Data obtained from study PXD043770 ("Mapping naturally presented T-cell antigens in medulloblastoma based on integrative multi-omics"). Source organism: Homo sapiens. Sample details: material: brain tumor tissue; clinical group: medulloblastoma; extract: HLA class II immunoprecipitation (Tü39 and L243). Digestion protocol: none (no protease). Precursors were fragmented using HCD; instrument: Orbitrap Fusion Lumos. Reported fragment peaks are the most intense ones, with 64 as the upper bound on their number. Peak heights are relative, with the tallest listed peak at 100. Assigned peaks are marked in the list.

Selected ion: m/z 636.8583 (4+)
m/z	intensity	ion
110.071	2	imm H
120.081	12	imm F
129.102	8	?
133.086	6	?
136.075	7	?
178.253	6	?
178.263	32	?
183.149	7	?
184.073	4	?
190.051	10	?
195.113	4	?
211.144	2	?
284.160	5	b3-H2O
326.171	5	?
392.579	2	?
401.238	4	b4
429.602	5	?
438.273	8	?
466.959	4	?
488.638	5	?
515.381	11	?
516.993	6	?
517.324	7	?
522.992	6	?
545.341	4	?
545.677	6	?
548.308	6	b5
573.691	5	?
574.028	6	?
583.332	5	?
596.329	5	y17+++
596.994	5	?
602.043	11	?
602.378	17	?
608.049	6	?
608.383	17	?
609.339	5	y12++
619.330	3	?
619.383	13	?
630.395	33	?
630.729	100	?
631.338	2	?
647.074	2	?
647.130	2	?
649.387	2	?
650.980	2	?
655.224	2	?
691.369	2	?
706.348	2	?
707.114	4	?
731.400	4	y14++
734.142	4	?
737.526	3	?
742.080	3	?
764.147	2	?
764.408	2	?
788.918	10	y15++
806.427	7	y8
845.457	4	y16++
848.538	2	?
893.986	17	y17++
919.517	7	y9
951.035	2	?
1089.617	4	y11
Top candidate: STIVFPLPIDMLQGIIGAKHSHLG
Confidence: fairly confident
Modified residues: none
Elemental formula: C117H190N30O31S
Error: +4.2 ppm
Cleavages seen: 10 of 23
Protein match: Stomatin (STOM, P27105)
Position in protein: 265-288
Protein's organism: Homo sapiens
Neutral mass: 2543.404 Da
Residues whose order the peaks leave open: S1-V4, P6-L7, M11-L12, G14-I15, G17-G24